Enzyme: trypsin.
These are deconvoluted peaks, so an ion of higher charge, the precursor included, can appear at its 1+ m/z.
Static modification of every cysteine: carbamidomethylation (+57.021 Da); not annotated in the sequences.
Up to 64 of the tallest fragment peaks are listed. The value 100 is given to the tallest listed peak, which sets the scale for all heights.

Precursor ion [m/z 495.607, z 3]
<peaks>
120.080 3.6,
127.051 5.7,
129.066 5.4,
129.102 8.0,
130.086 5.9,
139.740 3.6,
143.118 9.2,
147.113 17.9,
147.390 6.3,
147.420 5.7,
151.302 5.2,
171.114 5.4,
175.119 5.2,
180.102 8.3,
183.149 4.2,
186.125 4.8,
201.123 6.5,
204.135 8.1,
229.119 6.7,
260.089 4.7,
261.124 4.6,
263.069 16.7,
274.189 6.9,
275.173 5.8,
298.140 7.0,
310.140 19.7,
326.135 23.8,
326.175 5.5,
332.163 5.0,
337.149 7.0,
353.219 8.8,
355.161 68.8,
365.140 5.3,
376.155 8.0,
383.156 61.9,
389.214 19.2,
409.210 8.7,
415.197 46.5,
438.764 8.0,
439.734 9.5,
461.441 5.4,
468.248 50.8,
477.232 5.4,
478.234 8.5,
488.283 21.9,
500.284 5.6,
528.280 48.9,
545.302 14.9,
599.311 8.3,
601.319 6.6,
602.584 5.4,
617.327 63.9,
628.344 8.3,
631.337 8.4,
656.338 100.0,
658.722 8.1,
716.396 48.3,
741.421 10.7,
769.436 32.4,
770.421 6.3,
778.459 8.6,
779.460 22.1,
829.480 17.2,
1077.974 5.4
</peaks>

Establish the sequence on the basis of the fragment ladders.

Neutral precursor mass: 1483.799 Da, from m/z 495.607 at charge 3+.

y ions, from the C-terminus, starting at water plus a proton (19.018):
y1 147.113: +128.095 = K
y2 275.173: +128.060 = Q
y3 389.214: +114.041 = N
y4 488.283: +99.069 = V
y5 617.327: +129.044 = E
y6 716.396: +99.069 = V
y7 829.480: +113.084 = L/I
The whole peptide (MH+) lies 655.33 above the last y ion, matching a gap that this step does not resolve

b series read N-terminus first; origin at a proton (1.007):
b? 415.197: +414.190 = a gap that this step does not resolve
b? 528.280: +113.083 = L/I
b? 656.338: +128.058 = Q

Sequence with mass gaps: (414.190 Da)LQLVEVNQK. Leu and Ile weigh the same, so both are written L.

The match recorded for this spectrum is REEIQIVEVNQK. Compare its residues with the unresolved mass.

414.190 = REE (calculated 414.186)
Whole peptide: calculated 1483.799 Da, measured 1483.799.

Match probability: 99%
Fragment matches: 129.102 y1-H2O, 130.086 y1-NH3, 147.113 y1, 201.123 internal-VE-CO, 229.119 internal-VE, 275.173 y2, 389.214 y3, 415.197 b3, 488.283 y4, 500.284 a4, 528.280 b4, 599.311 y5-H2O, 617.327 y5, 628.344 a5, 656.338 b5, 716.396 y6, 829.480 y7